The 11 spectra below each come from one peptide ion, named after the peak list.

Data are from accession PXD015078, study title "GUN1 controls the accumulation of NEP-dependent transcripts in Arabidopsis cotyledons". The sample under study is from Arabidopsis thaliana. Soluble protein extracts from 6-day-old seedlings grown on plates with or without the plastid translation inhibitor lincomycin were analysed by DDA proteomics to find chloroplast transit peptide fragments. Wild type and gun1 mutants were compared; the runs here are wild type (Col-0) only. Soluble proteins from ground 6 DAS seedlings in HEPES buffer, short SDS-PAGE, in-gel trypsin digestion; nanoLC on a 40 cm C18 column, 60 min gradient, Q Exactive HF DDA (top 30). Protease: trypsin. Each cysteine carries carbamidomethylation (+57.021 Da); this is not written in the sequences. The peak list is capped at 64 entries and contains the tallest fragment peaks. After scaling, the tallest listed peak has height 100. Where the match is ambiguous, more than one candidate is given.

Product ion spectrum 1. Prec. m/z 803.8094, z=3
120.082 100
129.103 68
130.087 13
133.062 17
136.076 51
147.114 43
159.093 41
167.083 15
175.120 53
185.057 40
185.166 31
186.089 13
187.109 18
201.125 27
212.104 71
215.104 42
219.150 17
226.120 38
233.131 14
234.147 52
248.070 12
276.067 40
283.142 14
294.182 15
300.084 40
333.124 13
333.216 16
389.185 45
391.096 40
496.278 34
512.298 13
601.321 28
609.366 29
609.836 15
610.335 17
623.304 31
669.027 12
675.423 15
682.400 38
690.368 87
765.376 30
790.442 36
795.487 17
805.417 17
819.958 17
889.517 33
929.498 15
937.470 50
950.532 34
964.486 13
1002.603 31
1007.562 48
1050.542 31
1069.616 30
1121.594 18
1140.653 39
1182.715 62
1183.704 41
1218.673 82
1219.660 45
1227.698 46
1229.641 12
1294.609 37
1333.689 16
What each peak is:
- y1 +R, 175.120
- y6, 675.423
- y7 +D, 790.442
- y8 +V, 889.517
- y9 +L, 1002.603
- y11 +PQ, 1227.698
- b10, 1069.616
- b11 +L, 1182.715
- y5-17^2, 294.182
- a2, 219.150
- imm. F, 120.082
Proposed peptides: {"VFANLRPATVLPQLVDASTLKR": "90%"}
Share of listed intensity explained: 21%
Bond coverage: 7 of 21

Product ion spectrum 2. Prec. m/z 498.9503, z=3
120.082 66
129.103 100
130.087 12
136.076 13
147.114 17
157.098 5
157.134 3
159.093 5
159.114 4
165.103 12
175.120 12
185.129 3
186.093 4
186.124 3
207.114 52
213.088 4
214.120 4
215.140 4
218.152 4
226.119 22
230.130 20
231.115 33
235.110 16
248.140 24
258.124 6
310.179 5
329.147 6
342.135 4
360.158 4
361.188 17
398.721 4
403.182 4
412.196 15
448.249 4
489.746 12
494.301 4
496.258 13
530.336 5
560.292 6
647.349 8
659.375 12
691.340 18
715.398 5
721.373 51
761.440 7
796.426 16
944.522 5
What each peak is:
- y1 +R, 175.120
- y4 +ILE, 530.336
- y5 +E, 659.375
- y6 +H, 796.426
- y6^2, 398.721
- y7^2 +V, 448.249
- b2 +KG, 186.124
Proposed peptides: {"KGALETVHEILER": "90%"}
Share of listed intensity explained: 8%
Bond coverage: 6 of 12

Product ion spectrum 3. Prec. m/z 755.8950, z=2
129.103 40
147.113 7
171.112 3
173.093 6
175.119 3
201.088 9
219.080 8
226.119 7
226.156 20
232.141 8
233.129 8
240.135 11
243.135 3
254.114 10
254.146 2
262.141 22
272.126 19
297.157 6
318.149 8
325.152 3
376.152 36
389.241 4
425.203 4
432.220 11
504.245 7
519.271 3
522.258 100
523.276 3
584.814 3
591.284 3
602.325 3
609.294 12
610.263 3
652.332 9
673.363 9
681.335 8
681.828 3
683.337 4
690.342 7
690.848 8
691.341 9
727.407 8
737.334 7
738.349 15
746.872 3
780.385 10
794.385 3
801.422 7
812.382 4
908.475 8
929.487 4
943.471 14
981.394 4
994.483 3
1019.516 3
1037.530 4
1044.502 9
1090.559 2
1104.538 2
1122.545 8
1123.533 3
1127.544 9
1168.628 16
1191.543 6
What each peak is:
- y3 +KEI, 389.241
- y8, 943.471
- y10 +PK, 1168.628
- y10^2, 584.814
- b2 +EA, 201.088
- b3 +A, 272.126
- b10, 994.483
- b11 +Q, 1122.545
- b13^2 +KE, 690.342
- y2-18, 243.135
- b3-18, 254.114
- b4-18, 325.152
- b11-18, 1104.538
- b13-18^2, 681.335
- b13-17^2, 681.828
- a2, 173.093
- precursor-18^2, 746.872
- int AAP, 240.135
- int PKPAEE, 652.332
- int PAEEQK, 683.337
- b13^2 iso1, 690.848
Proposed peptides: {"EAAAPKPAEEQKEI": "99%"}
Share of listed intensity explained: 26%
Bond coverage: 7 of 13

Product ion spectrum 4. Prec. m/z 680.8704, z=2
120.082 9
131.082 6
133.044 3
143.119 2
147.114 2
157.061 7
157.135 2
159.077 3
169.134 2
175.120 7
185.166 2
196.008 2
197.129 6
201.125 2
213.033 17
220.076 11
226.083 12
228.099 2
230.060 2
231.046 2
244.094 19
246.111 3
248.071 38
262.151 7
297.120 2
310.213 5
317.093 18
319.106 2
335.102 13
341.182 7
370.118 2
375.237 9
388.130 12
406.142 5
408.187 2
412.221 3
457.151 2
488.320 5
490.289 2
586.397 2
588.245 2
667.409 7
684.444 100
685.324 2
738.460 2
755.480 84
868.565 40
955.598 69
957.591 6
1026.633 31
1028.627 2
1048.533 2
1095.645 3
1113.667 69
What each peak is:
- y1 +R, 175.120
- y2 +S, 262.151
- y3 +L, 375.237
- y4 +I, 488.320
- y6 +PV, 684.444
- y7 +A, 755.480
- y8 +L, 868.565
- y9 +S, 955.598
- y10 +A, 1026.633
- y11 +S, 1113.667
- b2 +SC, 248.071
- b3 +S, 335.102
- b4 +A, 406.142
- y7-17, 738.460
- b2-18, 230.060
- b3-18, 317.093
- b4-18, 388.130
- b6-18, 588.245
- a2, 220.076
- int SA-28, 131.082
- int SA, 159.077
- int PV-28, 169.134
- int PV, 197.129
- int SL, 201.125
- int SAS-18, 228.099
- int SAS, 246.111
- int PVI, 310.213
- int CSA, 319.106
- imm. C(cam), 133.044
Proposed peptides: {"SCSASLAPVILSR": "99%"}
Share of listed intensity explained: 82%
Bond coverage: 10 of 12

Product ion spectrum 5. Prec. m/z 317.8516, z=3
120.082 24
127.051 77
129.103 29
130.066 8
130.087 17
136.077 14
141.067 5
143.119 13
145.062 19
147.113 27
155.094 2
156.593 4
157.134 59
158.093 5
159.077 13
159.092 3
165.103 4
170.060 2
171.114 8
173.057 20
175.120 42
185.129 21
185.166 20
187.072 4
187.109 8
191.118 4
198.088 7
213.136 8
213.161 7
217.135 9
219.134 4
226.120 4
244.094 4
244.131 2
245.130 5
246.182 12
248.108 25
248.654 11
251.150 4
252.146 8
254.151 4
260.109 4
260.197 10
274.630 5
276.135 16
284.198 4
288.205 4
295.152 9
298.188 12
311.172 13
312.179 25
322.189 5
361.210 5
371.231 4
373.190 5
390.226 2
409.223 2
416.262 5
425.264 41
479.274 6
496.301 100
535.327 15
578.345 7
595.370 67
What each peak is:
- y1 +R, 175.120
- y2 +H, 312.179
- y2^2, 156.593
- y3 +L, 425.264
- y3^2, 213.136
- y4 +A, 496.301
- y4^2, 248.654
- y5 +V, 595.370
- y5^2, 298.188
- b2 +GD, 173.057
- b3 +A, 244.094
- y1-17, 158.093
- y2-17, 295.152
- y4-17, 479.274
- y5-17, 578.345
- a2, 145.062
- int VA-28, 143.119
- int AI-28, 157.134
- int DA-28, 159.077
- int VA, 171.114
- int AI, 185.129
- int IV-28, 185.166
- int DA, 187.072
- int IV, 213.161
- int LH, 251.150
- int AIV, 284.198
- int ALH, 322.189
Proposed peptides: {"GDAIVALHR": "99%"}
Share of listed intensity explained: 57%
Bond coverage: 7 of 8

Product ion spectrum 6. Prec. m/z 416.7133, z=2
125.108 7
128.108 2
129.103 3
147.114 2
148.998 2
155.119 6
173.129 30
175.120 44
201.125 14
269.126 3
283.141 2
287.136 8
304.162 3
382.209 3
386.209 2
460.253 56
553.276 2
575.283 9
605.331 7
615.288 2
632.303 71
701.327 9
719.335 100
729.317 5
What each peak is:
- y1 +R, 175.120
- y2 +E, 304.162
- y4 +GV, 460.253
- y5 +D, 575.283
- y6 +G, 632.303
- y7 +S, 719.335
- b2 +LS, 201.125
- y2-17, 287.136
- y3-17, 386.209
- y7-18, 701.327
- a2, 173.129
Proposed peptides: {"LSGDGVER": "99%"}
Share of listed intensity explained: 89%
Bond coverage: 6 of 7

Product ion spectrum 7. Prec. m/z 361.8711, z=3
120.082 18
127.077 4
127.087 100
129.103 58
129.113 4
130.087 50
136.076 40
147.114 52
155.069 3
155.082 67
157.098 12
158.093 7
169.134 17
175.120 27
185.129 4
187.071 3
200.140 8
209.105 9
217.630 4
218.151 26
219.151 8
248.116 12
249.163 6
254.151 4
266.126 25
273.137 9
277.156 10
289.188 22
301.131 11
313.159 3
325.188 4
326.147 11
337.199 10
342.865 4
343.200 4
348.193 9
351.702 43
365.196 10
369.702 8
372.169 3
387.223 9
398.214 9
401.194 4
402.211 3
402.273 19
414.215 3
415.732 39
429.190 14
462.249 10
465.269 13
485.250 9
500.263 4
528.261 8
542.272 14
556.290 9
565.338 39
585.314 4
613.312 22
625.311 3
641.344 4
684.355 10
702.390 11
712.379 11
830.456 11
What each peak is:
- y1 +K, 147.114
- y2 +A, 218.151
- y3 +A, 289.188
- y4 +L, 402.273
- y5 +Y, 565.338
- y6 +H, 702.390
- y6^2, 351.702
- y7^2 +A, 387.223
- y8 +G, 830.456
- y8^2, 415.732
- y9^2 +V, 465.269
- y10^3 +P, 342.865
- b2 +GP, 155.082
- b3 +V, 254.151
- b8^2, 398.214
- y1-18, 129.103
- y1-17, 130.087
- y2-18, 200.140
- a2, 127.087
- int VG, 157.098
- int LA, 185.129
- int AH, 209.105
- int YL-28, 249.163
- int GAH, 266.126
- int HY-28, 273.137
- int YL, 277.156
- int HY, 301.131
- int PVGA, 325.188
- int YLA, 348.193
- int VGAH, 365.196
- int AHY, 372.169
- int HYL, 414.215
- int GAHY, 429.190
- int PVGAH, 462.249
- int AHYL, 485.250
- int PVGAHY, 625.311
- imm. Y, 136.076
- y10^3 iso1, 343.200
Proposed peptides: {"GPVGAHYLAAK": "99%"}
Share of listed intensity explained: 77%
Bond coverage: 10 of 10

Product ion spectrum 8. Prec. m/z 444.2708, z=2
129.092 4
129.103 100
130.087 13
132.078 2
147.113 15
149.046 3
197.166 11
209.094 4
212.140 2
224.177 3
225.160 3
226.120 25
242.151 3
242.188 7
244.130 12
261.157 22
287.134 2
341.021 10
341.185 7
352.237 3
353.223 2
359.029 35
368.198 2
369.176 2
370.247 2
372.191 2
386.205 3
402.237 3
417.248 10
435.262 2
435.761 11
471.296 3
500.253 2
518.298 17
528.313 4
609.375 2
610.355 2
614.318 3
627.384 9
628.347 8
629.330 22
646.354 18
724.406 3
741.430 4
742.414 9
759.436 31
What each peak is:
- y1 +K, 147.113
- y2 +N, 261.157
- y4 +GV, 417.248
- y5 +T, 518.298
- y6 +Q, 646.354
- y7 +L, 759.436
- b2 +KL, 242.188
- b3 +Q, 370.247
- b4 +T, 471.296
- b5 +G, 528.313
- b6 +V, 627.384
- b7 +N, 741.430
- y1-18, 129.103
- y1-17, 130.087
- y2-17, 244.130
- y6-18, 628.347
- y6-17, 629.330
- y7-17, 742.414
- b2-18, 224.177
- b2-17, 225.160
- b3-18, 352.237
- b3-17, 353.223
- b6-18, 609.375
- b6-17, 610.355
- b7-17, 724.406
- precursor-18^2, 435.262
- precursor-17^2, 435.761
- int LQ, 242.151
- int QTG, 287.134
- int TGVN, 372.191
- int QTGV, 386.205
Proposed peptides: {"KLQTGVNK": "99%"}
Share of listed intensity explained: 75%
Bond coverage: 7 of 7

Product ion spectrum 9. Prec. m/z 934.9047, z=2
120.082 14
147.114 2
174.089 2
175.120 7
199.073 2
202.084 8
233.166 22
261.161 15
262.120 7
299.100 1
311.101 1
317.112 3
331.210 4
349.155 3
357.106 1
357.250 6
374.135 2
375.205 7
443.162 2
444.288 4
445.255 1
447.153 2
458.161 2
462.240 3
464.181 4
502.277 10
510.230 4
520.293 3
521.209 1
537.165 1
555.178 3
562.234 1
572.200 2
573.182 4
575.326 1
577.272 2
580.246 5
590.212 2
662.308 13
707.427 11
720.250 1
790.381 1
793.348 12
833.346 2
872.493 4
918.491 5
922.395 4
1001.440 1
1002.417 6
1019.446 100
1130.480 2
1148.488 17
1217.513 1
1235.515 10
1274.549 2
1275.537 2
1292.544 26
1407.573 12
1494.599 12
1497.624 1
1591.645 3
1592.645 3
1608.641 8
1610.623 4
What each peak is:
- y1 +R, 175.120
- y3 +GV, 331.210
- y4 +N, 445.255
- y5 +G, 502.277
- y6 +C, 662.308
- y7 +M, 793.348
- y8 +E, 922.395
- y9 +P, 1019.446
- y9^2, 510.230
- y10 +E, 1148.488
- y11 +S, 1235.515
- y12 +G, 1292.544
- y13 +D, 1407.573
- y14 +S, 1494.599
- y15 +N, 1608.641
- b2 +IF, 261.161
- b3 +N, 375.205
- b4 +S, 462.240
- y9-18, 1001.440
- y9-17, 1002.417
- y10-18, 1130.480
- y11-18, 1217.513
- a2, 233.166
- int NS-28, 174.089
- int NS, 202.084
- int FN, 262.120
- int NSD-18, 299.100
- int NSD, 317.112
- int FNS, 349.155
- int NSDG, 374.135
- int FNSD, 464.181
- imm. F, 120.082
Proposed peptides: {"IFNSDGSEPEMCGNGVR": "99%"}
Share of listed intensity explained: 79%
Bond coverage: 14 of 16

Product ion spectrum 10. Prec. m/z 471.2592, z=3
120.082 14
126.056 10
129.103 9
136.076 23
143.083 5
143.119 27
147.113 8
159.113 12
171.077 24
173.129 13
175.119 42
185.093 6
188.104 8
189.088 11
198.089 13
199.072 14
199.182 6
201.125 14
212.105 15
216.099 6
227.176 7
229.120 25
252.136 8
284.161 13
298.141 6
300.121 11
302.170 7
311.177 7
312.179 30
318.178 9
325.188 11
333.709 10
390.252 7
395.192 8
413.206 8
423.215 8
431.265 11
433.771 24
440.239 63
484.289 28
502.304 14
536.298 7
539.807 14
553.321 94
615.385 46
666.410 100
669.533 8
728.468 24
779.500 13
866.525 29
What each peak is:
- y1 +R, 175.119
- y2 +H, 312.179
- y3 +Q, 440.239
- y4 +L, 553.321
- y5 +L, 666.410
- y5^2, 333.709
- y6 +L, 779.500
- y6^2, 390.252
- y7 +S, 866.525
- y7^2, 433.771
- y8^2 +T, 484.289
- y3-17, 423.215
- y3-17^2, 212.105
- y4-17, 536.298
- y5-17^2, 325.188
- y9-18^2, 539.807
- b2-18, 199.072
- b3-18, 298.141
- a2, 189.088
- int SL-28, 173.129
- int LL-28, 199.182
- int SL, 201.125
- int LL, 227.176
- int VE, 229.120
- int TSL-18, 284.161
- int TSL, 302.170
Proposed peptides: {"ESVETSLLLQHR": "99%"}
Share of listed intensity explained: 66%
Bond coverage: 8 of 11

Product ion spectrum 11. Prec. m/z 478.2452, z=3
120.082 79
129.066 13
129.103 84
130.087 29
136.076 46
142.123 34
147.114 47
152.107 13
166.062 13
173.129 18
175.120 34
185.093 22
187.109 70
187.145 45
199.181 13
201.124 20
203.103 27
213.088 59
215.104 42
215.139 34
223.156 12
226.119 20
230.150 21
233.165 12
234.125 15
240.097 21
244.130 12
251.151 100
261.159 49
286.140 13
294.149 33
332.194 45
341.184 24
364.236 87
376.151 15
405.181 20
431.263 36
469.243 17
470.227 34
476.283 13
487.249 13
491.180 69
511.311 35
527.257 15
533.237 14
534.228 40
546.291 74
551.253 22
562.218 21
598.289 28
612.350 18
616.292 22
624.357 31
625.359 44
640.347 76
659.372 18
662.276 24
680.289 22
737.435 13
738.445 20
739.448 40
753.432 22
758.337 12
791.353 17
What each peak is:
- y1 +K, 147.114
- y2 +M[Oxidation], 294.149
- y4 +QE, 551.253
- y5 +E, 680.289
- b2 +LH, 251.151
- b3 +L, 364.236
- b5 +FE, 640.347
- b6 +L, 753.432
- y1-18, 129.103
- y1-17, 130.087
- y2-64, 230.150
- y3-18, 405.181
- y4-64, 487.249
- y4-18, 533.237
- y4-17, 534.228
- y5-64, 616.292
- a2, 223.156
- a5, 612.350
- imm. F, 120.082
Proposed peptides: {"LHLFELEQEM[Oxidation]K": "99%"}
Share of listed intensity explained: 37%
Bond coverage: 7 of 10